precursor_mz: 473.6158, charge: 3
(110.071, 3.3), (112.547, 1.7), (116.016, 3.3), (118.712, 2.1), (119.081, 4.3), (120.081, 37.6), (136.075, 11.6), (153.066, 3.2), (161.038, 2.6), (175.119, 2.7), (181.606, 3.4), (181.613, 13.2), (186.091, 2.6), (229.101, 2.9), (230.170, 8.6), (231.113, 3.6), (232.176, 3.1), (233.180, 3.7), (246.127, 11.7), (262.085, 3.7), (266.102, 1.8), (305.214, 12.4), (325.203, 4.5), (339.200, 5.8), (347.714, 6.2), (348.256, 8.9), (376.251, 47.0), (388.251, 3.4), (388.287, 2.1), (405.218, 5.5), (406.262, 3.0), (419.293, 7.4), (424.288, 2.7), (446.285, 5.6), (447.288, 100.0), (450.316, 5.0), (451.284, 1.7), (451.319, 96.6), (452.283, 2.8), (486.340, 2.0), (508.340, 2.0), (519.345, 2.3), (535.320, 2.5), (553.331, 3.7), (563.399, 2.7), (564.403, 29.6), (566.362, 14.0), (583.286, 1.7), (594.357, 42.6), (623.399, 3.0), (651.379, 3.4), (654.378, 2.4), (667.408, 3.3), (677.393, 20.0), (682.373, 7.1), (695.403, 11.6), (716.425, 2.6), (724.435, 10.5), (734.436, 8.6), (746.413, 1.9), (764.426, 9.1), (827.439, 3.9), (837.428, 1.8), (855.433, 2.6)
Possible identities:
#1 (tmtpro)-AAFTC(cam)IK(tmtpro) | 98%
Modified residues: a TMTpro tag on the N-terminus, carbamidomethylation on C5 and a TMTpro tag on K7
Precursor mass error: +0.5 ppm
Matched intensity: 70%
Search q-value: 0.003
Order not shown by the fragments: none
Fragment ions: [(120.081, "immonium F"), (262.085, "internal TC(cam)"), (305.214, "tag ion"), (348.256, "a1"), (376.251, "b1"), (419.293, "a2"), (447.288, "b2"), (451.319, "y1"), (564.403, "y2"), (566.362, "a3"), (594.357, "b3"), (667.408, "a4"), (677.393, "b4-H2O"), (695.403, "b4"), (724.435, "y3"), (827.439, "a5"), (837.428, "b5-H2O"), (855.433, "b5")]

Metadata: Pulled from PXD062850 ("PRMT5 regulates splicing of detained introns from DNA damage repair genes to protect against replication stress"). The analysed material came from Homo sapiens. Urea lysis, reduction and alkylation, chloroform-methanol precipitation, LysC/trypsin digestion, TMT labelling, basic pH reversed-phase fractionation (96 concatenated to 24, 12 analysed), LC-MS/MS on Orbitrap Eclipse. Experimental condition: material: Merkel cell carcinoma cells. The protein sample was treated with trypsin for digestion. Spectra were recorded on Orbitrap Eclipse using HCD fragmentation.